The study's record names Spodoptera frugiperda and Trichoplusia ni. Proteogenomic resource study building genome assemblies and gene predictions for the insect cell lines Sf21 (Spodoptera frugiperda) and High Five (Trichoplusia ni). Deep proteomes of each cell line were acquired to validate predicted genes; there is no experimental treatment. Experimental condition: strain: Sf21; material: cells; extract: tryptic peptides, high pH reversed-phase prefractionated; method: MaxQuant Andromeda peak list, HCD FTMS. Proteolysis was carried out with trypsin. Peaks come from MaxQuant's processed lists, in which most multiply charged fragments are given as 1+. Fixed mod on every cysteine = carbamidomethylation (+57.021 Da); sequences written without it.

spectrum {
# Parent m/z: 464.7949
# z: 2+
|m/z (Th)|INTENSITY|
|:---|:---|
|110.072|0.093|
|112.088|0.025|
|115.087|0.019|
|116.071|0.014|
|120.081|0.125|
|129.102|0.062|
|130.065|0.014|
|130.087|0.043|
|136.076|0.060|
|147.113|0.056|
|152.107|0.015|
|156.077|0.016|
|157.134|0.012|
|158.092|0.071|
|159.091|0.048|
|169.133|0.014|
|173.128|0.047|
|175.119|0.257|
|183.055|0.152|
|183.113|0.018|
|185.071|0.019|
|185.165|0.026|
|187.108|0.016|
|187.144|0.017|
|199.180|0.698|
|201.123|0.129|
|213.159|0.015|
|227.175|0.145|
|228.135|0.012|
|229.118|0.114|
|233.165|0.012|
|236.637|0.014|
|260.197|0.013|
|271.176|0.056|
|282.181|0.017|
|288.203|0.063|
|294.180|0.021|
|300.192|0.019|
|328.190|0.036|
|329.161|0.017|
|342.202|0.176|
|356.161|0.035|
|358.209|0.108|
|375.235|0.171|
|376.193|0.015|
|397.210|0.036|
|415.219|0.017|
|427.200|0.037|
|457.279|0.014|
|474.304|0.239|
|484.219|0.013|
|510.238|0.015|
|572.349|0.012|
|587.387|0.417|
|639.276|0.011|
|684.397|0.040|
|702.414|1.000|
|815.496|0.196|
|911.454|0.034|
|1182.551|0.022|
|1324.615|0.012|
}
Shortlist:
- LLDLVSLR (99%)
PTMs: none
Calculated monoisotopic mass: 927.5753 Da
Precursor mass error: -0.1 ppm
Bond coverage: 7 of 7
Measured neutral mass: 927.575 Da
Cleavage: one end was not made by the enzyme
Residues whose order the peaks leave open: none
Peak annotations:
- y1, 175.12
- y2, 288.20
- y3, 375.24
- y4, 474.30
- y5, 587.39
- y6, 702.41
- y7, 815.50
- b2, 227.18
- b3, 342.20
- y1-NH3, 158.09
- y2-NH3, 271.18
- y3-NH3, 358.21
- y4-NH3, 457.28
- y6-H2O, 684.40
- a2, 199.18
- SL-CO internal, 173.13
- SL-H2O internal, 183.11
- LV-CO internal, 185.17
- VS internal, 187.11
- SL internal, 201.12
- LV internal, 213.16
- LD internal, 229.12
- LVS-H2O internal, 282.18
- LVS internal, 300.19
- DLVS internal, 415.22
- imm(R-NH3), 112.09